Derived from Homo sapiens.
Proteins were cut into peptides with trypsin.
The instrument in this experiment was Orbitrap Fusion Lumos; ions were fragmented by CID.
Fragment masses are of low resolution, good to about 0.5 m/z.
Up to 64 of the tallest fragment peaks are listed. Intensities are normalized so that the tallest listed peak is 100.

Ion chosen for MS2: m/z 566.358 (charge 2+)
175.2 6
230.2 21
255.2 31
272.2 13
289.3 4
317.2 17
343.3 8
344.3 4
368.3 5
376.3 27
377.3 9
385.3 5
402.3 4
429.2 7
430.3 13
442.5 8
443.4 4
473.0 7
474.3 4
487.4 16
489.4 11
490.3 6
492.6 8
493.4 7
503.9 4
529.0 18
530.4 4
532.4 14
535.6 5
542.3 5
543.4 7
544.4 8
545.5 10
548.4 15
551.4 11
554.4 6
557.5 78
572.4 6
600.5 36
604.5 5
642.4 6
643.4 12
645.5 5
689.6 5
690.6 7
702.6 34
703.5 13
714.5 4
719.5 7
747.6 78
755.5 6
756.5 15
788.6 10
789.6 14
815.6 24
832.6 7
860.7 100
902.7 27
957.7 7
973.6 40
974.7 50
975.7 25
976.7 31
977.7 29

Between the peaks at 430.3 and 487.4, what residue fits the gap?
Subtraction gives 57.1, which matches the residue mass of glycine (G) (57.0).

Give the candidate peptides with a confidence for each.
[TMT6plex]-SLGIFLPR
Confidence: secure

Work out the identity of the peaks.
175.2 -> y1, 272.2 -> y2, 289.3 -> a1, 317.2 -> b1, 368.3 -> y3-NH3, 385.3 -> y3, 402.3 -> a2, 430.3 -> b2, 487.4 -> b3, 532.4 -> y4, 557.5 -> precursor-H2O 2+, 600.5 -> b4, 645.5 -> y5, 702.6 -> y6, 703.5 -> y6 isotope, 747.6 -> b5, 815.6 -> y7, 832.6 -> a6, 860.7 -> b6, 957.7 -> b7

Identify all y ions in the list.
y1, y2, y3, y4, y5, y6 and y7.

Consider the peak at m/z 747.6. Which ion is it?
The signal at m/z 747.6 corresponds to b5, namely the first 5 residues (SLGIF), charge 1+.